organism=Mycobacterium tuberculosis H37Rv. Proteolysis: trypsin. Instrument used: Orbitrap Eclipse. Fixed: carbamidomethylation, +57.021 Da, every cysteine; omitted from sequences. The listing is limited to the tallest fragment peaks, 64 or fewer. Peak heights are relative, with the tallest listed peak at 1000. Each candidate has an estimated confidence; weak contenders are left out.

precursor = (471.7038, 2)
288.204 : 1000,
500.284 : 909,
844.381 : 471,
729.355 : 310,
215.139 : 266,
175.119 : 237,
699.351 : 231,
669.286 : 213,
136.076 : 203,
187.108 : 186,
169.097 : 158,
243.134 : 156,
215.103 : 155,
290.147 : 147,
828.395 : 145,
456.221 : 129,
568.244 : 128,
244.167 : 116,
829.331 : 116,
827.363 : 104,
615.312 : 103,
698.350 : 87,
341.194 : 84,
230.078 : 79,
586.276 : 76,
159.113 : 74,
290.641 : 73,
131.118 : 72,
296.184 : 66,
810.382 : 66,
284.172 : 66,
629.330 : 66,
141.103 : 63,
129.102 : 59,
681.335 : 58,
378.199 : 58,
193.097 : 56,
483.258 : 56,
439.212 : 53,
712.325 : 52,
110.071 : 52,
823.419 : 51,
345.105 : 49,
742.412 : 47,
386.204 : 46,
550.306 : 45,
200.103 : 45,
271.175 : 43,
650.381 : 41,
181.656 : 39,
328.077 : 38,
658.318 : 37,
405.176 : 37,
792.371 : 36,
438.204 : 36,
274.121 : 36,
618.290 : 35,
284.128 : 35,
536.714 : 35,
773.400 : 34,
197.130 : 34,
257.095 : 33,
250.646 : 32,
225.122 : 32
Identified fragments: 175.119 = y1; 290.147 = y2; 405.176 = y3; 568.244 = y4; 669.286 = y5; 829.331 = y6; 274.121 = b2; 136.076 = Imm-Y
Candidates:
- LCTYDDR (prob. 90%)
Error: +1.9 ppm
Intensity explained: 15%
Cleavages seen: 6 of 6
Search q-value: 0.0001
Looks chimeric with: VDNDPDIR (2+), giving 215.103 = b2; 288.204 = y2; 500.284 = y4; 615.312 = y5; 729.355 = y6; 844.381 = y7